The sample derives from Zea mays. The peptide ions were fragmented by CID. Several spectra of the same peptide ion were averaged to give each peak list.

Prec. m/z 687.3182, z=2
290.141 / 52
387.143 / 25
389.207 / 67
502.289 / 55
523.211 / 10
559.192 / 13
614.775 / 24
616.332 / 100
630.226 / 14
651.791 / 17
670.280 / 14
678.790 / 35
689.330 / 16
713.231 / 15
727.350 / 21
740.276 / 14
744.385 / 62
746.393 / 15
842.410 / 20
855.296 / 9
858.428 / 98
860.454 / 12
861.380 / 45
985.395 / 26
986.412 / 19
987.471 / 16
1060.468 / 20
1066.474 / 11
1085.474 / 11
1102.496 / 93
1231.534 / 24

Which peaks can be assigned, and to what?
mz,ion
290.141,y2
389.207,y3
502.289,y4
616.332,y5
744.385,y6
858.428,y7
987.471,y8
1102.496,y9
1231.534,y10
651.791,y11^2
387.143,b4
630.226,b6
985.395,b9
727.350,y6-17
1085.474,y9-17
740.276,b7-18
855.296,b8-17
1066.474,b10-18
678.790,prec-17^2
986.412,b9 iso1

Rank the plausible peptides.
AAEDENQNLVDR
Conf.: very strong

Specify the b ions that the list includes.
b4, b6 and b9.

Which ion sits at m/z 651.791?
The peak at m/z 651.791 is the ion y11^2, which here means the last 11 residues (AEDENQNLVDR), charge 2+.